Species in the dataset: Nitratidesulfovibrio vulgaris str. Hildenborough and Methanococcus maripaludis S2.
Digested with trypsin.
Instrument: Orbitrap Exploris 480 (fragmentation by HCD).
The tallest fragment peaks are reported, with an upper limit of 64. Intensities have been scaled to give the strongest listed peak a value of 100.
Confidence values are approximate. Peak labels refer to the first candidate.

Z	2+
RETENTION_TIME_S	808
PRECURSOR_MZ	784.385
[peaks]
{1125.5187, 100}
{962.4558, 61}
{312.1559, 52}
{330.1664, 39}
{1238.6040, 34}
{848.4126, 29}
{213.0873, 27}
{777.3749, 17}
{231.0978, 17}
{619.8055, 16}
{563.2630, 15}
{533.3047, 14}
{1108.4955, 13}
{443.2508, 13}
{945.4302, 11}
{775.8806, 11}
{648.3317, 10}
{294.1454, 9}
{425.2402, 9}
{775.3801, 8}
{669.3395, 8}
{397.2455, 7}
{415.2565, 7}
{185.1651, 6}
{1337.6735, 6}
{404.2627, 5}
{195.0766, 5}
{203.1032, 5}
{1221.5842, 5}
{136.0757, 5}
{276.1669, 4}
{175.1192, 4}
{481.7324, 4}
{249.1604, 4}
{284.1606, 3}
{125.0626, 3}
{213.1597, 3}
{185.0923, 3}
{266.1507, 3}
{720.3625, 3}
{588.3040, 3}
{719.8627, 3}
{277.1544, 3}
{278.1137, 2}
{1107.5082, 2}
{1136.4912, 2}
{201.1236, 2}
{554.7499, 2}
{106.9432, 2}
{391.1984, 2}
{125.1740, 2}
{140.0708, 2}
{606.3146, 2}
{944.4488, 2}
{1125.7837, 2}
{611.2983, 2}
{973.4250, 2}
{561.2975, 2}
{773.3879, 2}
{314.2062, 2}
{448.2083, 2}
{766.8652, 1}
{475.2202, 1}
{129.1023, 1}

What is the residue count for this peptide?
Residue count: 13.

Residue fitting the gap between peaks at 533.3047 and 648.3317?
Measured gap 115.0270 versus residue mass 115.0269: a match to aspartate (D).

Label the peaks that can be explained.
175.1192: y1
276.1669: y2
404.2627: y3
533.3047: y4
648.3317: y5
777.3749: y6
848.4126: y7
962.4558: y8
481.7324: y8^2
1125.5187: y9
563.2630: y9^2
1238.6040: y10
619.8055: y10^2
1337.6735: y11
669.3395: y11^2
719.8627: y12^2
231.0978: b2
330.1664: b3
443.2508: b4
606.3146: b5
720.3625: b6
944.4488: y8-H2O
945.4302: y8-NH3
1107.5082: y9-H2O
1108.4955: y9-NH3
554.7499: y9-NH3^2
1221.5842: y10-NH3
213.0873: b2-H2O
312.1559: b3-H2O
425.2402: b4-H2O
588.3040: b5-H2O
773.3879: b7-H2O
203.1032: a2
415.2565: a4
775.3801: precursor-H2O^2
185.1651: internal VI-CO
201.1236: internal TV
213.1597: internal VI
249.1604: internal IY-CO
277.1544: internal IY
278.1137: internal YN
314.2062: internal TVI
391.1984: internal IYN
136.0757: imm(Y)
775.8806: precursor-H2O^2 iso1

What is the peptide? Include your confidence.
{"ETVIYNAEDEKTR": 0.99}

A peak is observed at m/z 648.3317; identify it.
Ion y5 is the peak at m/z 648.3317: the last 5 residues (DEKTR), charge 1+.

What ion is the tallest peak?
m/z 1125.5187 = y9; the last 9 residues (YNAEDEKTR), charge 1+.

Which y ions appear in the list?
y1, y2, y3, y4, y5, y6, y7, y8, y9, y10, y11 and y12.

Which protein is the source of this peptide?
Carbamoyl phosphate synthase small chain (carA, Q6LWW5, Methanococcus maripaludis), residues 160 to 172.